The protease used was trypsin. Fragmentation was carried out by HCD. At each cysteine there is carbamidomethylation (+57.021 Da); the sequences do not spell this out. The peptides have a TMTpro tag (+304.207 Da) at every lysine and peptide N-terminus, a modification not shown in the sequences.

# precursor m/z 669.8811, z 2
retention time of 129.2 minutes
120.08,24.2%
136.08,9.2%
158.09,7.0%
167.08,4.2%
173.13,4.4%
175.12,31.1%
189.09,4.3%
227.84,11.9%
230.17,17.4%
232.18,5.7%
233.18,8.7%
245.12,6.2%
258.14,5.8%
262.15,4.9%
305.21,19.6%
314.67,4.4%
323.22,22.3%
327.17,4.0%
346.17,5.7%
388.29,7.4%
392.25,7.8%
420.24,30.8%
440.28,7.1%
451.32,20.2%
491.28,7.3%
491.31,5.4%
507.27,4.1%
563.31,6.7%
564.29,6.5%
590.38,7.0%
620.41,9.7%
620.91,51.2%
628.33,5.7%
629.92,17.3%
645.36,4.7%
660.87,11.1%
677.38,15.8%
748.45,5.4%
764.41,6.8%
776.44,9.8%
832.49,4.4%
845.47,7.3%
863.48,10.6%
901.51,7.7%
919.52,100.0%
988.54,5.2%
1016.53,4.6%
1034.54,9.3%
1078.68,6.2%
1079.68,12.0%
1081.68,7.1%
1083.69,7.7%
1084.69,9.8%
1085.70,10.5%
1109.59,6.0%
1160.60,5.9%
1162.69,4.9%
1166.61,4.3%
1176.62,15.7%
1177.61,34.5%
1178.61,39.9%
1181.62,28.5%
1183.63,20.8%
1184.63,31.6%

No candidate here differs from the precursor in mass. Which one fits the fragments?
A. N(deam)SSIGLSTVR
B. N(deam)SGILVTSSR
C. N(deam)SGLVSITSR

Answer: C (N(deam)SGLVSITSR). b and y ions that find a matching peak: 6 for A, 8 for B and 11 for C.

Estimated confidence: 0.99
Labelled peaks:
m/z 919.52: y9
m/z 175.12: y1
m/z 420.24: b1
m/z 305.21: intact tag
m/z 677.38: b4
m/z 660.87: precursor-H2O(2+)
m/z 863.48: b6
m/z 776.44: b5
m/z 392.25: a1
m/z 901.51: y9-H2O
m/z 845.47: b6-H2O
m/z 158.09: y1-NH3
m/z 563.31: y5
m/z 564.29: b3
m/z 245.12: y2-NH3
m/z 258.14: internal SGL
m/z 346.17: y3-NH3
m/z 748.45: a5
m/z 262.15: y2
m/z 645.36: y6-NH3
m/z 832.49: y8
m/z 507.27: b2